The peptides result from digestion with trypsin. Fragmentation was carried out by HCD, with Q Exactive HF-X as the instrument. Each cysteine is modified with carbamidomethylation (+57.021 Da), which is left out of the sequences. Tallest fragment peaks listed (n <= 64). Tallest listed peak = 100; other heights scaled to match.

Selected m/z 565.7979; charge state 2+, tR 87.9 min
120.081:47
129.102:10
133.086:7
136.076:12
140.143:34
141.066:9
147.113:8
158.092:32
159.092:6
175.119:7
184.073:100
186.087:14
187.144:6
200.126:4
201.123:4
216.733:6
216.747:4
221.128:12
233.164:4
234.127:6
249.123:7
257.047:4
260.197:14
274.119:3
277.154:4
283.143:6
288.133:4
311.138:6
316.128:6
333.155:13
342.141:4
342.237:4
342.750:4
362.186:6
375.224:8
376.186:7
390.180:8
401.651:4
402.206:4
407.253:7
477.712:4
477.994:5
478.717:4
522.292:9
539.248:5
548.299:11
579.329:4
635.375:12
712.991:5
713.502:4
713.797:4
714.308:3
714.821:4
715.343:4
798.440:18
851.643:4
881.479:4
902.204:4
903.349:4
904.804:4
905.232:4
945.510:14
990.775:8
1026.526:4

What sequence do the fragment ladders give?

Precursor: m/z 565.7979; charge: 2+; neutral mass: 1129.581 Da.

y ions: C-terminus first, starting mass water plus a proton (19.018):
y1 147.113: +128.095 = K
y2 260.197: +113.084 = L/I
y3 375.224: +115.027 = D
y4 522.292: +147.068 = F
y5 635.375: +113.083 = L/I
y6 798.440: +163.065 = Y
y7 945.510: +147.070 = F
Interval from the last y ion to the full peptide (MH+): 185.08 = maybe A + N, or G + Q; order not shown

b series, N-terminal end first, starting from the mass of a proton (1.007):
b2 186.087: +185.080 = maybe A + N, or G + Q; order not shown
b3 333.155: +147.068 = F

What the steps support is [gap 185.080]FYLFDLK; they leave the rest open. L is written for L/I.

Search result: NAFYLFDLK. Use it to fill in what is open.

- NA: calculated 185.080, observed 185.080
Total: 1129.581 Da calculated, 1129.581 Da from the precursor.

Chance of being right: 99%
Fragment assignments:
* 120.081 = imm. F
* 129.102 = y1-H2O
* 136.076 = imm. Y
* 147.113 = y1
* 158.092 = a2
* 186.087 = b2
* 260.197 = y2
* 316.128 = b3-NH3
* 333.155 = b3
* 375.224 = y3
* 376.186 = internal-LFD
* 522.292 = y4
* 539.248 = internal-YLFD
* 635.375 = y5
* 798.440 = y6
* 945.510 = y7